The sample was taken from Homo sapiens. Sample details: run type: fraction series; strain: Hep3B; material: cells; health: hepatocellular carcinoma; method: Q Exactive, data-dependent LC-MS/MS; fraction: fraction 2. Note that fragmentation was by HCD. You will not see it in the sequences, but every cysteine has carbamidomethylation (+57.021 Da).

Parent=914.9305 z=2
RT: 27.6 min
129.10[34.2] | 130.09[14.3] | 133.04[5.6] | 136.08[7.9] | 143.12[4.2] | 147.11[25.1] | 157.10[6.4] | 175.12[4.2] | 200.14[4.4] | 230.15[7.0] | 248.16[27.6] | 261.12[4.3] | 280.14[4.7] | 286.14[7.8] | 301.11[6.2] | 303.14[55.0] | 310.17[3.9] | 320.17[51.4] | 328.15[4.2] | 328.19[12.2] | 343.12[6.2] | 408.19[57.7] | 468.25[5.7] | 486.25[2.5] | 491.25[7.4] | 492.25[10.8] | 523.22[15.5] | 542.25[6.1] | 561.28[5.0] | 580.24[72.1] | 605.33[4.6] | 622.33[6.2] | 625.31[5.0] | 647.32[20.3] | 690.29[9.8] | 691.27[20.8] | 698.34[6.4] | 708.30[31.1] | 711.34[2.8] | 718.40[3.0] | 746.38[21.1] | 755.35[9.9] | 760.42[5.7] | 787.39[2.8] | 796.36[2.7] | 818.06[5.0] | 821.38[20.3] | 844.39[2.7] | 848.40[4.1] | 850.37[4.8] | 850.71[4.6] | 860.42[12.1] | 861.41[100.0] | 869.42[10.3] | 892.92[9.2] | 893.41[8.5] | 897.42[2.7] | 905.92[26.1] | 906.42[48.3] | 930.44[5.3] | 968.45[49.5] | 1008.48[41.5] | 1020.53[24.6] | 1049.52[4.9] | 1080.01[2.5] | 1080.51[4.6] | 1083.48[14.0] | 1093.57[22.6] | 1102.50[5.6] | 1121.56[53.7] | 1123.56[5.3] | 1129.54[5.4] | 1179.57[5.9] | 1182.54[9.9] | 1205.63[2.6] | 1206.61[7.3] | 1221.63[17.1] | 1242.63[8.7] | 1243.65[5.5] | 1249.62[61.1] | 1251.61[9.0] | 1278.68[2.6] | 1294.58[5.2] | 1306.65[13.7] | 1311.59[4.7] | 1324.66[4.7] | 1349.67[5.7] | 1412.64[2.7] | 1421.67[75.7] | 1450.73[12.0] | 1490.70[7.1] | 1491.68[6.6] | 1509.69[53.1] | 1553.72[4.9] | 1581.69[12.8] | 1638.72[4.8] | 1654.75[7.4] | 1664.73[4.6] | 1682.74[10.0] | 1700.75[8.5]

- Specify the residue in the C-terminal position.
  Lysine (K)

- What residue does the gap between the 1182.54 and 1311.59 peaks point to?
  Peak-to-peak difference 129.05; matches glutamate (E), residue mass 129.04.

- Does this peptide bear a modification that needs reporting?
  No, there is none to report.

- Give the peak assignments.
  147.11 → y1 +K
248.16 → y2 +T
408.19 → y3 +C
523.22 → y4 +D
580.24 → y5 +G
708.30 → y6 +Q
821.38 → y7 +L
968.45 → y8 +F
1083.48 → y9 +D
542.25 → y9++
1182.54 → y10 +V
1311.59 → y11 +E
1412.64 → y12 +T
1509.69 → y13 +P
755.35 → y13++
320.17 → b2 +YR
647.32 → b5 +PTE
746.38 → b6 +V
861.41 → b7 +D
1008.48 → b8 +F
1121.56 → b9 +L
561.28 → b9++
1249.62 → b10 +Q
625.31 → b10++
1306.65 → b11 +G
1421.67 → b12 +D
711.34 → b12++
1581.69 → b13 +C
1682.74 → b14 +T
129.10 → y1-H2O
130.09 → y1-NH3
230.15 → y2-H2O
690.29 → y6-H2O
691.27 → y6-NH3
1491.68 → y13-H2O
303.14 → b2-NH3
844.39 → b7-NH3
1664.73 → b14-H2O
1093.57 → a9
1221.63 → a10
1654.75 → a14
905.92 → prec-H2O++
906.42 → prec-NH3++
301.11 → int. QGD
328.15 → int. PTE
133.04 → imm(C(cam))
136.08 → imm(Y)

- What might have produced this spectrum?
  YRPTEVDFLQGDCTK, high, 99%

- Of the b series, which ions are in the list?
  b2, b5, b6, b7, b8, b9, b10, b11, b12, b13 and b14.